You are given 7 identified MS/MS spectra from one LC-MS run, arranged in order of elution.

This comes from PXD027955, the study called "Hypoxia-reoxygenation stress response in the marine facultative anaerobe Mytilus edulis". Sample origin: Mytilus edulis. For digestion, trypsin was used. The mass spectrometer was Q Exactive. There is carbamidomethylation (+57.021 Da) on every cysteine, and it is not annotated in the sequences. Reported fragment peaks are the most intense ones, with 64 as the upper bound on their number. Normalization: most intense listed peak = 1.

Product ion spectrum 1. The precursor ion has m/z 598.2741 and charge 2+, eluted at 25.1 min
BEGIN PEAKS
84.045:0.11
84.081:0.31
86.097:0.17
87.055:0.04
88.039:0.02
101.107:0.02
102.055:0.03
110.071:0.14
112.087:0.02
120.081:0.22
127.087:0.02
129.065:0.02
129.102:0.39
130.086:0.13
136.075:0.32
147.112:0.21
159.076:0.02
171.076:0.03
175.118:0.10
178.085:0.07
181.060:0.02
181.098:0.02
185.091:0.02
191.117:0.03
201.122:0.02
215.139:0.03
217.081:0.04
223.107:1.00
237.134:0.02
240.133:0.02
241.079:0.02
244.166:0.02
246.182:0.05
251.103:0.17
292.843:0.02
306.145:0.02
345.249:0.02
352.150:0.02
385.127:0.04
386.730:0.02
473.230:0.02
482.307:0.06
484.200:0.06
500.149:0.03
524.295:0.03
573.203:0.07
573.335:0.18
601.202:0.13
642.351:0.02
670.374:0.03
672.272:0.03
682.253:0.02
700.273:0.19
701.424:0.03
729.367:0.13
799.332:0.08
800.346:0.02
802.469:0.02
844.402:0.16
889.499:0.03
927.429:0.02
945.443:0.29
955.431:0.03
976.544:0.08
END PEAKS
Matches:
  SYTDSCHVVK, probability 99%
Fragment annotation:
BEGIN PEAKS
84.045:0.11 = unassigned
84.081:0.31 = Imm-K-NH3
86.097:0.17 = unassigned
87.055:0.04 = unassigned
88.039:0.02 = Imm-D
101.107:0.02 = Imm-K
102.055:0.03 = unassigned
110.071:0.14 = Imm-H
112.087:0.02 = unassigned
120.081:0.22 = unassigned
127.087:0.02 = unassigned
129.065:0.02 = unassigned
129.102:0.39 = y1-H2O
130.086:0.13 = y1-NH3
136.075:0.32 = Imm-Y
147.112:0.21 = y1
159.076:0.02 = unassigned
171.076:0.03 = unassigned
175.118:0.10 = unassigned
178.085:0.07 = unassigned
181.060:0.02 = unassigned
181.098:0.02 = unassigned
185.091:0.02 = unassigned
191.117:0.03 = unassigned
201.122:0.02 = unassigned
215.139:0.03 = unassigned
217.081:0.04 = int TD
223.107:1.00 = a2
237.134:0.02 = int HV
240.133:0.02 = unassigned
241.079:0.02 = unassigned
244.166:0.02 = unassigned
246.182:0.05 = y2
251.103:0.17 = b2
292.843:0.02 = unassigned
306.145:0.02 = unassigned
345.249:0.02 = y3
352.150:0.02 = b3
385.127:0.04 = int SCH
386.730:0.02 = unassigned
473.230:0.02 = y8(2+)
482.307:0.06 = y4
484.200:0.06 = int SCHV
500.149:0.03 = unassigned
524.295:0.03 = unassigned
573.203:0.07 = unassigned
573.335:0.18 = unassigned
601.202:0.13 = unassigned
642.351:0.02 = unassigned
670.374:0.03 = unassigned
672.272:0.03 = unassigned
682.253:0.02 = unassigned
700.273:0.19 = unassigned
701.424:0.03 = unassigned
729.367:0.13 = y6
799.332:0.08 = unassigned
800.346:0.02 = unassigned
802.469:0.02 = unassigned
844.402:0.16 = y7
889.499:0.03 = unassigned
927.429:0.02 = y8-H2O
945.443:0.29 = y8
955.431:0.03 = unassigned
976.544:0.08 = unassigned
END PEAKS

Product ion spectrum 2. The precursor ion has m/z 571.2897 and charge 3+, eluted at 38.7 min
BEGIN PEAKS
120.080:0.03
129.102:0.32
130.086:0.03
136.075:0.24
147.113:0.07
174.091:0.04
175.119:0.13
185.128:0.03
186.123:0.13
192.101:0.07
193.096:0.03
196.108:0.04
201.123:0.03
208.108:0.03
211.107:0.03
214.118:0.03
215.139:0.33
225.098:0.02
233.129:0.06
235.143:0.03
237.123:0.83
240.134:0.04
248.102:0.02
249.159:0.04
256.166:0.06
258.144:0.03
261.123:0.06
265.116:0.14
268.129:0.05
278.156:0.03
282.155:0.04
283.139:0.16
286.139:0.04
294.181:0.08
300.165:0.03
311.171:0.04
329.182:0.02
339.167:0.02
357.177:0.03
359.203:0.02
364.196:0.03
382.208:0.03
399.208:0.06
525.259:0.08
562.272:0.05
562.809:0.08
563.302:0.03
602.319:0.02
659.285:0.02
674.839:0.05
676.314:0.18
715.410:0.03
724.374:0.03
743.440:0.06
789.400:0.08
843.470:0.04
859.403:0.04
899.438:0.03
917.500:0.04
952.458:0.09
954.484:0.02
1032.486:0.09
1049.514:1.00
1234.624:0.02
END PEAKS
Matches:
  TYVNGKPYINYSHR, probability 99%
Fragment annotation:
BEGIN PEAKS
120.080:0.03 = unassigned
129.102:0.32 = unassigned
130.086:0.03 = unassigned
136.075:0.24 = Imm-Y
147.113:0.07 = unassigned
174.091:0.04 = unassigned
175.119:0.13 = y1
185.128:0.03 = unassigned
186.123:0.13 = int GK
192.101:0.07 = unassigned
193.096:0.03 = unassigned
196.108:0.04 = unassigned
201.123:0.03 = unassigned
208.108:0.03 = unassigned
211.107:0.03 = unassigned
214.118:0.03 = int VN
215.139:0.33 = unassigned
225.098:0.02 = int SH
233.129:0.06 = int PY-CO
235.143:0.03 = unassigned
237.123:0.83 = a2
240.134:0.04 = unassigned
248.102:0.02 = unassigned
249.159:0.04 = unassigned
256.166:0.06 = unassigned
258.144:0.03 = unassigned
261.123:0.06 = int PY
265.116:0.14 = b2
268.129:0.05 = unassigned
278.156:0.03 = unassigned
282.155:0.04 = unassigned
283.139:0.16 = unassigned
286.139:0.04 = unassigned
294.181:0.08 = unassigned
300.165:0.03 = int NGK
311.171:0.04 = unassigned
329.182:0.02 = unassigned
339.167:0.02 = unassigned
357.177:0.03 = unassigned
359.203:0.02 = unassigned
364.196:0.03 = unassigned
382.208:0.03 = unassigned
399.208:0.06 = y3
525.259:0.08 = y8(2+)
562.272:0.05 = y4
562.809:0.08 = unassigned
563.302:0.03 = unassigned
602.319:0.02 = unassigned
659.285:0.02 = y5-NH3
674.839:0.05 = y11(2+)
676.314:0.18 = y5
715.410:0.03 = unassigned
724.374:0.03 = y12(2+)
743.440:0.06 = unassigned
789.400:0.08 = y6
843.470:0.04 = unassigned
859.403:0.04 = unassigned
899.438:0.03 = unassigned
917.500:0.04 = unassigned
952.458:0.09 = y7
954.484:0.02 = unassigned
1032.486:0.09 = y8-NH3
1049.514:1.00 = y8
1234.624:0.02 = y10
END PEAKS

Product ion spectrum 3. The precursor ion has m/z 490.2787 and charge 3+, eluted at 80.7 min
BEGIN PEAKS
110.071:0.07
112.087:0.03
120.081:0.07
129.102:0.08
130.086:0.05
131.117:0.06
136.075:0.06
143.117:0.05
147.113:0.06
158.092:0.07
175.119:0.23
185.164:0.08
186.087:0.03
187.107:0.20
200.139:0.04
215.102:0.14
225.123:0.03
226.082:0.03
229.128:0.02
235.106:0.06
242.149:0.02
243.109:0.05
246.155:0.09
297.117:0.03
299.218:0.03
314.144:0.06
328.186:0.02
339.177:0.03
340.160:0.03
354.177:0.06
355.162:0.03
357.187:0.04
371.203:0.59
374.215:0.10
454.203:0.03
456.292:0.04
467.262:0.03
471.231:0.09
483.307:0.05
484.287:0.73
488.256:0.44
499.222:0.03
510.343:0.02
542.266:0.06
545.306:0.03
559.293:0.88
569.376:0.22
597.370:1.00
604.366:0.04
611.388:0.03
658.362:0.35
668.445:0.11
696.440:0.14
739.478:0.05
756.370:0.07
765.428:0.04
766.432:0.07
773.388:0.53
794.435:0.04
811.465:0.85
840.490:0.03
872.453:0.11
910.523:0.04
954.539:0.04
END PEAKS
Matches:
  RVDILVDVANQAR, probability 99%
Fragment annotation:
BEGIN PEAKS
110.071:0.07 = unassigned
112.087:0.03 = Imm-R-NH3
120.081:0.07 = b2-NH3(2+)
129.102:0.08 = unassigned
130.086:0.05 = unassigned
131.117:0.06 = unassigned
136.075:0.06 = unassigned
143.117:0.05 = unassigned
147.113:0.06 = unassigned
158.092:0.07 = y1-NH3
175.119:0.23 = y1
185.164:0.08 = unassigned
186.087:0.03 = int AN
187.107:0.20 = int VD-CO
200.139:0.04 = unassigned
215.102:0.14 = int VD
225.123:0.03 = unassigned
226.082:0.03 = unassigned
229.128:0.02 = y2-NH3
235.106:0.06 = unassigned
242.149:0.02 = unassigned
243.109:0.05 = int NQ
246.155:0.09 = y2
297.117:0.03 = unassigned
299.218:0.03 = unassigned
314.144:0.06 = int ANQ
328.186:0.02 = int VDI
339.177:0.03 = unassigned
340.160:0.03 = unassigned
354.177:0.06 = b3-NH3
355.162:0.03 = unassigned
357.187:0.04 = y3-NH3
371.203:0.59 = b3
374.215:0.10 = y3
454.203:0.03 = unassigned
456.292:0.04 = a4
467.262:0.03 = b4-NH3
471.231:0.09 = y4-NH3
483.307:0.05 = unassigned
484.287:0.73 = b4
488.256:0.44 = y4
499.222:0.03 = unassigned
510.343:0.02 = unassigned
542.266:0.06 = y5-NH3
545.306:0.03 = unassigned
559.293:0.88 = y5
569.376:0.22 = a5
597.370:1.00 = b5
604.366:0.04 = unassigned
611.388:0.03 = unassigned
658.362:0.35 = y6
668.445:0.11 = a6
696.440:0.14 = b6
739.478:0.05 = unassigned
756.370:0.07 = unassigned
765.428:0.04 = unassigned
766.432:0.07 = unassigned
773.388:0.53 = y7
794.435:0.04 = b7-NH3
811.465:0.85 = b7
840.490:0.03 = unassigned
872.453:0.11 = y8
910.523:0.04 = unassigned
954.539:0.04 = unassigned
END PEAKS

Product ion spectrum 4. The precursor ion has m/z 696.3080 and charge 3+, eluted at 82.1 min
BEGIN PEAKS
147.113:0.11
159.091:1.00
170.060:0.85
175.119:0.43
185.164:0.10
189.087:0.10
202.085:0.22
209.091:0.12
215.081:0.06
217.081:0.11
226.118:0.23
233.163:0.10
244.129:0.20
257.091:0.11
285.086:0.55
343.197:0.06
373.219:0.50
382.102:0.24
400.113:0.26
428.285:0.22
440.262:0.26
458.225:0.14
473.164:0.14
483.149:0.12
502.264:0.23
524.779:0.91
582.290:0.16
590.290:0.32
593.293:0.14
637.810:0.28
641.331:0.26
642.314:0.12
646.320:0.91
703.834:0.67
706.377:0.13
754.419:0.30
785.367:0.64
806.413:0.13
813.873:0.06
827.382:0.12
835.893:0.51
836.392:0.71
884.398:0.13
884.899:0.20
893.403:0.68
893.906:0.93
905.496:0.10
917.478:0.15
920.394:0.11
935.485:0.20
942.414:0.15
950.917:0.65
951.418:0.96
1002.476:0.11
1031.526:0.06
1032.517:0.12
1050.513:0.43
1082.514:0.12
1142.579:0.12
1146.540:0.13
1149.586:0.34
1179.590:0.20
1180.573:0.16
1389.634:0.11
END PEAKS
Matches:
  WDDTYDQDNYLREPTR, probability 99%
Fragment annotation:
BEGIN PEAKS
147.113:0.11 = unassigned
159.091:1.00 = Imm-W
170.060:0.85 = unassigned
175.119:0.43 = y1
185.164:0.10 = unassigned
189.087:0.10 = int DT-CO
202.085:0.22 = unassigned
209.091:0.12 = unassigned
215.081:0.06 = unassigned
217.081:0.11 = int DT
226.118:0.23 = unassigned
233.163:0.10 = unassigned
244.129:0.20 = unassigned
257.091:0.11 = unassigned
285.086:0.55 = unassigned
343.197:0.06 = unassigned
373.219:0.50 = y3
382.102:0.24 = unassigned
400.113:0.26 = unassigned
428.285:0.22 = unassigned
440.262:0.26 = unassigned
458.225:0.14 = unassigned
473.164:0.14 = int DQDN
483.149:0.12 = unassigned
502.264:0.23 = y4
524.779:0.91 = y8(2+)
582.290:0.16 = y9(2+)
590.290:0.32 = unassigned
593.293:0.14 = unassigned
637.810:0.28 = y10-NH3(2+)
641.331:0.26 = y5-NH3
642.314:0.12 = unassigned
646.320:0.91 = y10(2+)
703.834:0.67 = y11(2+)
706.377:0.13 = unassigned
754.419:0.30 = y6-NH3
785.367:0.64 = y12(2+)
806.413:0.13 = unassigned
813.873:0.06 = unassigned
827.382:0.12 = y13-NH3(2+)
835.893:0.51 = y13(2+)
836.392:0.71 = y13(2+) 13C
884.398:0.13 = y14-H2O(2+)
884.899:0.20 = y14-H2O(2+) 13C
893.403:0.68 = y14(2+)
893.906:0.93 = y14(2+) 13C
905.496:0.10 = unassigned
917.478:0.15 = y7-NH3
920.394:0.11 = unassigned
935.485:0.20 = unassigned
942.414:0.15 = unassigned
950.917:0.65 = y15(2+)
951.418:0.96 = y15(2+) 13C
1002.476:0.11 = unassigned
1031.526:0.06 = y8-NH3
1032.517:0.12 = unassigned
1050.513:0.43 = unassigned
1082.514:0.12 = unassigned
1142.579:0.12 = unassigned
1146.540:0.13 = unassigned
1149.586:0.34 = unassigned
1179.590:0.20 = unassigned
1180.573:0.16 = unassigned
1389.634:0.11 = y11-NH3
END PEAKS

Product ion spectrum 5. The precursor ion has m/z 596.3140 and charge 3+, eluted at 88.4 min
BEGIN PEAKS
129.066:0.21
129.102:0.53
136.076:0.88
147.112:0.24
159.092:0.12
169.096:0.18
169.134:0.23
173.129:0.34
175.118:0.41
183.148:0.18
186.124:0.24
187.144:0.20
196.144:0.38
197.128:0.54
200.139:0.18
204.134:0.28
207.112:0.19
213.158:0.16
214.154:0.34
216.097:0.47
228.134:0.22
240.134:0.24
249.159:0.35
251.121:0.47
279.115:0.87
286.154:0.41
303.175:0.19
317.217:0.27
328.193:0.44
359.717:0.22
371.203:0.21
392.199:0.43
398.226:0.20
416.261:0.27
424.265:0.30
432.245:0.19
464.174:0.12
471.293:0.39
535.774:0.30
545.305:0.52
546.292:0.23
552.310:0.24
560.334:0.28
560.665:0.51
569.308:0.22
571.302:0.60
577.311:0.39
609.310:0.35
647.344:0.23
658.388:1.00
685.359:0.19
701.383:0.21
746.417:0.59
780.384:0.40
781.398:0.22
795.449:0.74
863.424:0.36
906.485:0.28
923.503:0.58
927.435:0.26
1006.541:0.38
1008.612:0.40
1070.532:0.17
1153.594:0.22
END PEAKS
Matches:
  QLTNLFM[Oxidation]QHLEIQR, probability 99%
Fragment annotation:
BEGIN PEAKS
129.066:0.21 = unassigned
129.102:0.53 = unassigned
136.076:0.88 = unassigned
147.112:0.24 = unassigned
159.092:0.12 = unassigned
169.096:0.18 = unassigned
169.134:0.23 = unassigned
173.129:0.34 = unassigned
175.118:0.41 = y1
183.148:0.18 = unassigned
186.124:0.24 = unassigned
187.144:0.20 = unassigned
196.144:0.38 = unassigned
197.128:0.54 = unassigned
200.139:0.18 = unassigned
204.134:0.28 = unassigned
207.112:0.19 = unassigned
213.158:0.16 = unassigned
214.154:0.34 = a2
216.097:0.47 = unassigned
228.134:0.22 = unassigned
240.134:0.24 = unassigned
249.159:0.35 = unassigned
251.121:0.47 = unassigned
279.115:0.87 = unassigned
286.154:0.41 = y2-NH3
303.175:0.19 = y2
317.217:0.27 = unassigned
328.193:0.44 = unassigned
359.717:0.22 = unassigned
371.203:0.21 = unassigned
392.199:0.43 = unassigned
398.226:0.20 = y6(2+)
416.261:0.27 = y3
424.265:0.30 = unassigned
432.245:0.19 = unassigned
464.174:0.12 = unassigned
471.293:0.39 = unassigned
535.774:0.30 = y8(2+)
545.305:0.52 = y4
546.292:0.23 = unassigned
552.310:0.24 = b5-H2O
560.334:0.28 = unassigned
560.665:0.51 = unassigned
569.308:0.22 = unassigned
571.302:0.60 = unassigned
577.311:0.39 = y9-CH4SO(2+)
609.310:0.35 = y9(2+)
647.344:0.23 = unassigned
658.388:1.00 = y5
685.359:0.19 = unassigned
701.383:0.21 = unassigned
746.417:0.59 = unassigned
780.384:0.40 = unassigned
781.398:0.22 = unassigned
795.449:0.74 = y6
863.424:0.36 = unassigned
906.485:0.28 = y7-NH3
923.503:0.58 = y7
927.435:0.26 = unassigned
1006.541:0.38 = y8-CH4SO
1008.612:0.40 = unassigned
1070.532:0.17 = y8
1153.594:0.22 = unassigned
END PEAKS
Likely also present: ARPVM[Oxidation]PLPVDILPVQK/3 at m/z 597.02, with y1 147.11, b4 424.27, y4 471.29, b5 571.30, y9 1008.61

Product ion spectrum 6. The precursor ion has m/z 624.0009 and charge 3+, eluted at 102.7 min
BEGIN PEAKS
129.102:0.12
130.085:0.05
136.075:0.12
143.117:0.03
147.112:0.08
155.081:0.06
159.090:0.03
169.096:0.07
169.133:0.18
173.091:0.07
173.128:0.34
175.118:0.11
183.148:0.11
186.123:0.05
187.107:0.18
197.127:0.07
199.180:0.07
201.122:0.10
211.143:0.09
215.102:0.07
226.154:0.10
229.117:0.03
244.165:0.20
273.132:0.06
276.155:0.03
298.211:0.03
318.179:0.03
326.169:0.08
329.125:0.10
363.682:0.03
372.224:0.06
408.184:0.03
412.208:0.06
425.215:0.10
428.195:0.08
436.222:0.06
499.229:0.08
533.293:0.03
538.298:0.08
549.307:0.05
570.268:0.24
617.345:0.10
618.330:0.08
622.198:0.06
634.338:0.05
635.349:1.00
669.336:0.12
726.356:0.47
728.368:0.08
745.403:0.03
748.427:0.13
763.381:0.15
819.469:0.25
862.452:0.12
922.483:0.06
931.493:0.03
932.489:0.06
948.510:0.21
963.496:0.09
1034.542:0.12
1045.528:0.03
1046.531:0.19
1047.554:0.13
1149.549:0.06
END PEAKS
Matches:
  CPAVAAVGPVEALPIYSR, probability 99%
Fragment annotation:
BEGIN PEAKS
129.102:0.12 = unassigned
130.085:0.05 = unassigned
136.075:0.12 = Imm-Y
143.117:0.03 = unassigned
147.112:0.08 = unassigned
155.081:0.06 = int GP
159.090:0.03 = unassigned
169.096:0.07 = int PA
169.133:0.18 = int PV-CO
173.091:0.07 = unassigned
173.128:0.34 = unassigned
175.118:0.11 = y1
183.148:0.11 = int LP-CO
186.123:0.05 = unassigned
187.107:0.18 = unassigned
197.127:0.07 = int PV
199.180:0.07 = unassigned
201.122:0.10 = int VE-CO
211.143:0.09 = int LP
215.102:0.07 = unassigned
226.154:0.10 = unassigned
229.117:0.03 = int VE
244.165:0.20 = unassigned
273.132:0.06 = unassigned
276.155:0.03 = unassigned
298.211:0.03 = unassigned
318.179:0.03 = y5(2+)
326.169:0.08 = int PVE
329.125:0.10 = b3
363.682:0.03 = unassigned
372.224:0.06 = unassigned
408.184:0.03 = y3-NH3
412.208:0.06 = unassigned
425.215:0.10 = y3
428.195:0.08 = b4
436.222:0.06 = unassigned
499.229:0.08 = b5
533.293:0.03 = unassigned
538.298:0.08 = y4
549.307:0.05 = unassigned
570.268:0.24 = b6
617.345:0.10 = unassigned
618.330:0.08 = unassigned
622.198:0.06 = unassigned
634.338:0.05 = unassigned
635.349:1.00 = y5
669.336:0.12 = b7
726.356:0.47 = b8
728.368:0.08 = unassigned
745.403:0.03 = unassigned
748.427:0.13 = y6
763.381:0.15 = unassigned
819.469:0.25 = y7
862.452:0.12 = unassigned
922.483:0.06 = b10
931.493:0.03 = y8-NH3
932.489:0.06 = unassigned
948.510:0.21 = y8
963.496:0.09 = unassigned
1034.542:0.12 = unassigned
1045.528:0.03 = unassigned
1046.531:0.19 = unassigned
1047.554:0.13 = unassigned
1149.549:0.06 = unassigned
END PEAKS

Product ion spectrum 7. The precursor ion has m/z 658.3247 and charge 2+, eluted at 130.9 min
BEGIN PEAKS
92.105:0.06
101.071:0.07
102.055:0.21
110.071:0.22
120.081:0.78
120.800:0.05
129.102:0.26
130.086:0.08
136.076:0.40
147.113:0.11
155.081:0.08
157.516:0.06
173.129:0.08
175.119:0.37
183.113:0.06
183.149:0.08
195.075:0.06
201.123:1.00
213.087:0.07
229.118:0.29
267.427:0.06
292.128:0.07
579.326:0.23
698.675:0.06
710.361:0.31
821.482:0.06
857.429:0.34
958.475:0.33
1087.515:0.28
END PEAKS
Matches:
  DLETFMYQLR, probability 99%
Fragment annotation:
BEGIN PEAKS
92.105:0.06 = unassigned
101.071:0.07 = Imm-Q
102.055:0.21 = Imm-E
110.071:0.22 = unassigned
120.081:0.78 = Imm-F
120.800:0.05 = unassigned
129.102:0.26 = unassigned
130.086:0.08 = unassigned
136.076:0.40 = Imm-Y
147.113:0.11 = unassigned
155.081:0.08 = unassigned
157.516:0.06 = unassigned
173.129:0.08 = unassigned
175.119:0.37 = y1
183.113:0.06 = unassigned
183.149:0.08 = unassigned
195.075:0.06 = unassigned
201.123:1.00 = a2
213.087:0.07 = unassigned
229.118:0.29 = b2
267.427:0.06 = unassigned
292.128:0.07 = int YQ
579.326:0.23 = y4
698.675:0.06 = unassigned
710.361:0.31 = y5
821.482:0.06 = unassigned
857.429:0.34 = y6
958.475:0.33 = y7
1087.515:0.28 = y8
END PEAKS